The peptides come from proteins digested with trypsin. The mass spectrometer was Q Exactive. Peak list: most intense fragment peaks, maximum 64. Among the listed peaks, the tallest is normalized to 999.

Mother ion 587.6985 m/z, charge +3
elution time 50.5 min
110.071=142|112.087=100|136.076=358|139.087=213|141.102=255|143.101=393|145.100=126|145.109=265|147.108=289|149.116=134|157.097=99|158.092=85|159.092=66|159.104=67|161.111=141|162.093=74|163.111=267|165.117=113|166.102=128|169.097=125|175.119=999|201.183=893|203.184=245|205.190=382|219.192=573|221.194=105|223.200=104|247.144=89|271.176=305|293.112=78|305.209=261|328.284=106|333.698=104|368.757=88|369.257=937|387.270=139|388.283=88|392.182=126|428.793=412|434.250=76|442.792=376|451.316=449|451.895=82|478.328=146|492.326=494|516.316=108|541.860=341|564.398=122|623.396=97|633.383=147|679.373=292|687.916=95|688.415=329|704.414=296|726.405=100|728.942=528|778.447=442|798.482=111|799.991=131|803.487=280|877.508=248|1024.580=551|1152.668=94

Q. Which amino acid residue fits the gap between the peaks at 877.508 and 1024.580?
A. Observed 147.072, residue mass 147.068, matched to phenylalanine (F).

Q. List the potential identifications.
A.
#1 (+304.21)-K(+304.21)FVVYEVLR (0.99)

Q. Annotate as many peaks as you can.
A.
| m/z | ion |
|---|---|
| 112.087 | immonium R-NH3 |
| 136.076 | immonium Y |
| 158.092 | y1-NH3 |
| 175.119 | y1 |
| 247.144 | FV internal |
| 271.176 | y2-NH3 |
| 293.112 | YE internal |
| 305.209 | whole tag |
| 369.257 | b1²⁺ |
| 387.270 | y3 |
| 392.182 | VYE internal |
| 442.792 | b2²⁺ |
| 492.326 | b3²⁺ |
| 516.316 | y4 |
| 541.860 | b4²⁺ |
| 623.396 | b5²⁺ |
| 679.373 | y5 |
| 687.916 | b6²⁺ |
| 728.942 | b7-NH3²⁺ |
| 778.447 | y6 |
| 877.508 | y7 |
| 1024.580 | y8 |

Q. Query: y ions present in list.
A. y1, y3, y4, y5, y6, y7 and y8.